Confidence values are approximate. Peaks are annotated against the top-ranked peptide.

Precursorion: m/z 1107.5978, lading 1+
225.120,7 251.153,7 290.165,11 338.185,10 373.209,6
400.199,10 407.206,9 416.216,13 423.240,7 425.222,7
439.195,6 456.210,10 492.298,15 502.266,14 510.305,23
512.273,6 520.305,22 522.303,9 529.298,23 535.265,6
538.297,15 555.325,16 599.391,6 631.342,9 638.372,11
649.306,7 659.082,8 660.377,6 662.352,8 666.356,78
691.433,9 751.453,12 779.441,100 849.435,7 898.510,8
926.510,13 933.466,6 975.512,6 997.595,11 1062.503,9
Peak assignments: b7 779.441; b6 666.356; a5 510.305; b5 538.297; b8 926.510; int SSLQ 416.216; a7 751.453; a6 638.372; b3 338.185; b4-18 407.206; a8 898.510; b2 251.153; b4 425.222
Match: HLSSLQLFY
Confidence in the match: high, 99%
Mass error: +13.1 ppm | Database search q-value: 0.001 | Observed mass: 1106.591 Da

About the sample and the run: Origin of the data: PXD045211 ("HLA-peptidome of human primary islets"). The sample analysed here came from Homo sapiens. Recorded for this sample: material: pancreatic islets; clinical group: non-diabetic donor; treatment: none (untreated); extract: HLA class I-bound peptides (W6/32 immunoprecipitation). Data were acquired on peptides that had not been treated with a protease. Acquisition was done on timsTOF SCP.